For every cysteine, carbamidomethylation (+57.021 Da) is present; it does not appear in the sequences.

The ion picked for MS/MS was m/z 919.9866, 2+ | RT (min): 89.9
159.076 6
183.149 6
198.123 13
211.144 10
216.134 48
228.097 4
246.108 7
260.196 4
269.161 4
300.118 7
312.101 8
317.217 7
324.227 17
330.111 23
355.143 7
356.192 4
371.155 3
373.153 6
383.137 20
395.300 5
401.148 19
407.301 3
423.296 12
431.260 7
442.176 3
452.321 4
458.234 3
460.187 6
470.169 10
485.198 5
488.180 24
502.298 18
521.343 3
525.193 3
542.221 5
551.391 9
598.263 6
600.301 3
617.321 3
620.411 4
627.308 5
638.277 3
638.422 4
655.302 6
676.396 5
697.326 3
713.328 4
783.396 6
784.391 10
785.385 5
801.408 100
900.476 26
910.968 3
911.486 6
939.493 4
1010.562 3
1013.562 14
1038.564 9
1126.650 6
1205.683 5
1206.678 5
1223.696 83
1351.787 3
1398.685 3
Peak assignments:
- y8, 801.408
- y12, 1223.696
- int SK, 216.134
- y9, 900.476
- b5, 488.180
- b3, 330.111
- b4-H2O, 383.137
- b4, 401.148
- y5, 502.298
- int PLL, 324.227
- y10, 1013.562
- int SK-H2O, 198.123
- int PLLV, 423.296
- b5-H2O, 470.169
- int PL, 211.144
- b10, 1038.564
- b3-H2O, 312.101
- y3, 317.217
- y4, 431.260
- int SAS, 246.108
- int PSD, 300.118
- y8-H2O, 783.396
- int PL-CO, 183.149
- b6-H2O, 598.263
- int SA, 159.076
- y11, 1126.650
- a4, 373.153
- a5, 460.187
- y12-NH3, 1206.678
- int PSDANG, 542.221
- y13++, 676.396
- int PSDAN, 485.198
- y12-H2O, 1205.683
- int SAS-H2O, 228.097
- int KPLL, 452.321
- int ANGL, 356.192
- b7, 713.328
- y2, 260.196
- b9, 939.493
- int PSDA, 371.155
- y6-NH3, 600.301
- y6, 617.321
- y13, 1351.787
- a10, 1010.562
Interpretation: [-17.0265]-QMSASKPLLVPSDANGLK
Probability correct: 99%
Modified residues: cyclisation to pyroglutamate on the N-terminus | Theoretical neutral mass: 1837.9608 Da | Precursor error: -1.2 ppm | Bonds covered: 13 of 17 | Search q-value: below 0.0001 | Protein's organism: Ruegeria pomeroyi | Neutral mass: 1837.959 Da

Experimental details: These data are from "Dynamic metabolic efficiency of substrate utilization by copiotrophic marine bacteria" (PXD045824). Species in the dataset: Alteromonas macleodii and Ruegeria pomeroyi DSS-3. The sample: strain: DSS-3; material: cells; medium: acetate. The proteins had been digested by trypsin. MS instrument: Orbitrap Fusion.